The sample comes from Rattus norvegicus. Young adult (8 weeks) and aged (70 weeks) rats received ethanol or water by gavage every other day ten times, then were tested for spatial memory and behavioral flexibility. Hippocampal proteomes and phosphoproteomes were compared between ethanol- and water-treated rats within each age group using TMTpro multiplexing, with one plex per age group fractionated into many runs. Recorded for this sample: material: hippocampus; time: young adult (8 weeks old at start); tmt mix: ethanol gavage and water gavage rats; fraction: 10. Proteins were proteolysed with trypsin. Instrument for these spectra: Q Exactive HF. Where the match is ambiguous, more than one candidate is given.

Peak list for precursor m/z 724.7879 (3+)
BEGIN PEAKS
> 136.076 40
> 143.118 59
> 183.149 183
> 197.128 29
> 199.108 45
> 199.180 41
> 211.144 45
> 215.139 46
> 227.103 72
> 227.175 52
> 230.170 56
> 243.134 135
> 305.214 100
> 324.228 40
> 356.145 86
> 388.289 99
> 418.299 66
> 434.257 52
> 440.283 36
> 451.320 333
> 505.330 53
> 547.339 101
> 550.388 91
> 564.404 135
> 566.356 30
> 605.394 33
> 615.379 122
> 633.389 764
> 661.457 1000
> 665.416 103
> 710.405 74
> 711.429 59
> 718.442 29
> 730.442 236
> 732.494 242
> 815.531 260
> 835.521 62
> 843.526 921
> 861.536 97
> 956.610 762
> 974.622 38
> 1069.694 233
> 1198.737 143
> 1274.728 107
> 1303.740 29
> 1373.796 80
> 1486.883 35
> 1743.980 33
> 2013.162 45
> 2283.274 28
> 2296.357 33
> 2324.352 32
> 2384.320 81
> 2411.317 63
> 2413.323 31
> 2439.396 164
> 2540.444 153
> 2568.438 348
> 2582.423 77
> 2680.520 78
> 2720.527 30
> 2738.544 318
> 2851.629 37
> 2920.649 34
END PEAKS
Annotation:
451.320,y1
564.404,y2
661.457,y3
732.494,y4
861.536,y5
974.622,y6
665.416,y9^2
418.299,b1
505.330,b2
633.389,b3
730.442,b4
843.526,b5
956.610,b6
1069.694,b7
1198.737,b8
615.379,b3-H2O
605.394,a3
815.531,a5
183.149,int PI-CO
199.180,int IL-CO
211.144,int PI
215.139,int LE-CO
227.175,int IL
243.134,int LE
324.228,int PIL
566.356,int PILLE
305.214,tag ion
Match: [TMTpro]-LSQPILLELEAPLK[TMTpro]
Match confidence: 0.99
Alternative assignments: none
Mods: a TMTpro tag on the N-terminus and a TMTpro tag on K14
Chemical formula: C89[13C]14H176N18[15N]4O27
Explained intensity: 69%
Bonds covered: 13 of 13
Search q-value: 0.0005
Peptide ends: one end was not made by the enzyme
Residues the ladder does not order: none